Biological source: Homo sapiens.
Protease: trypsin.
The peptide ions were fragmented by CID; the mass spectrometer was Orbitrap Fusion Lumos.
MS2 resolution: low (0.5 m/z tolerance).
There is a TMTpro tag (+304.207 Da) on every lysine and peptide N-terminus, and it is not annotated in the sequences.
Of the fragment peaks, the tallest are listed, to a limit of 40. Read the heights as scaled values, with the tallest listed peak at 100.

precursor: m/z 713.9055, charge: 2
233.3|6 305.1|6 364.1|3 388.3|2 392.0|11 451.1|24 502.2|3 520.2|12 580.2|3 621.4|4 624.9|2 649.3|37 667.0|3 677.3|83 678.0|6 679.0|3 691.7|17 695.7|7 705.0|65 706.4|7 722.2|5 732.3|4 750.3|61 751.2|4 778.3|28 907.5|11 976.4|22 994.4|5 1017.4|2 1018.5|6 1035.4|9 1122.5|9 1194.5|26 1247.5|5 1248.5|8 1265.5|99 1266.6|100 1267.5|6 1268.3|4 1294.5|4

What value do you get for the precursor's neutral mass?
Using (m/z − 1.00728) × 2, the mass is 1425.796 Da.

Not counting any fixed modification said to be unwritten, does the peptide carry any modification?
The answer is no.

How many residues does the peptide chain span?
7 residues long.

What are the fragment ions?
m/z 364.1: a1
m/z 392.0: b1
m/z 451.1: y1
m/z 502.2: b2-H2O
m/z 520.2: b2
m/z 580.2: y2
m/z 621.4: a3
m/z 649.3: b3
m/z 677.3: y3
m/z 705.0: prec-H2O²⁺
m/z 722.2: a4
m/z 732.3: b4-H2O
m/z 750.3: b4
m/z 751.2: b4 13C
m/z 778.3: y4
m/z 907.5: y5
m/z 976.4: b6
m/z 1017.4: y6-H2O
m/z 1018.5: y6-NH3
m/z 1035.4: y6

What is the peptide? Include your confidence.
SQETPEK (99%)